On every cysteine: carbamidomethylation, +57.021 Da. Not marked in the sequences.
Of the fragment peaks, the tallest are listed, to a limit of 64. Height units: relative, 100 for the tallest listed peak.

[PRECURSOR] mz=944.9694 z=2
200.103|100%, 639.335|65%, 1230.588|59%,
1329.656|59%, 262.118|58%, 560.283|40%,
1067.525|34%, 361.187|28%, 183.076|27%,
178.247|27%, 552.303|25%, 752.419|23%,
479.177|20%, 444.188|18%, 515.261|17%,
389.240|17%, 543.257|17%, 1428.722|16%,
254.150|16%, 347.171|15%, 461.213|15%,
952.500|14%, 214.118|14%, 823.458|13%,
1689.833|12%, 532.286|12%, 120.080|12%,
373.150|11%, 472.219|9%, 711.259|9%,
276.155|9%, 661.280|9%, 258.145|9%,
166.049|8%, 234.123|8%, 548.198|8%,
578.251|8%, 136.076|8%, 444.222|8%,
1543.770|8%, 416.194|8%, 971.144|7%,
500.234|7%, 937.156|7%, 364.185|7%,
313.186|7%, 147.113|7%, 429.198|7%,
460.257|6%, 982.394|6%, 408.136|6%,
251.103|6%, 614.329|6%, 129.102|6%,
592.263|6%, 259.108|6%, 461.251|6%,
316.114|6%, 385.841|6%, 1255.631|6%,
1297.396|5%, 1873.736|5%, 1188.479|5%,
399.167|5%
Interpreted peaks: imm F at 120.080, y1-H2O+ at 129.102, imm Y at 136.076, y1+ at 147.113, b2-NH3+ at 183.076, b2+ at 200.103, NV internal at 214.118, FN-CO internal at 234.123, SY internal at 251.103, y2-H2O+ at 258.145, FN internal at 262.118, y2+ at 276.155, NVV internal at 313.186, N[+0.9840]EA internal at 316.114, b3+ at 347.171, FNV internal at 361.187, ISY internal at 364.185, y3+ at 389.240, N[+0.9840]EAI internal at 429.198, b4-NH3+ at 444.188, FNVV internal at 460.257, b4+ at 461.213, YN[+0.9840]EA internal at 479.177, a5+ at 532.286, b5-NH3+ at 543.257, y4+ at 552.303, b5+ at 560.283, y5+ at 639.335, y6+ at 752.419, y7+ at 823.458, y8+ at 952.500, y9+ at 1067.525, y10+ at 1230.588, y11+ at 1329.656, y12+ at 1428.722, y14+ at 1689.833
Interpretation: AQFNVVYN[+0.9840]EAISYLEK 0.99
Formula: C87H129N19O28
Theoretical neutral mass: 1887.9254 Da
Error: -0.6 ppm
Matched intensity: 77%
Backbone bonds with an ion: 14 of 15
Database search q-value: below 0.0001
Precursor neutral mass: 1887.924 Da
Residues whose order the peaks leave open: A1-Q2

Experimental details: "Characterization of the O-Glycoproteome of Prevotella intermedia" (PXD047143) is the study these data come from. The biological source of the sample is Prevotella intermedia ATCC 25611 = DSM 20706. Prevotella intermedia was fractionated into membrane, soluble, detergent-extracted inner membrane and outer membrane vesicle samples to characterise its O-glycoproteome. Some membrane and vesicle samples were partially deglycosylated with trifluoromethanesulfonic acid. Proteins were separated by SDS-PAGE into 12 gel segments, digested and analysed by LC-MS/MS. Experimental condition: strain: ATCC 25611. Enzyme used for proteolysis: trypsin. The experiment used Orbitrap Fusion Lumos as its mass spectrometer.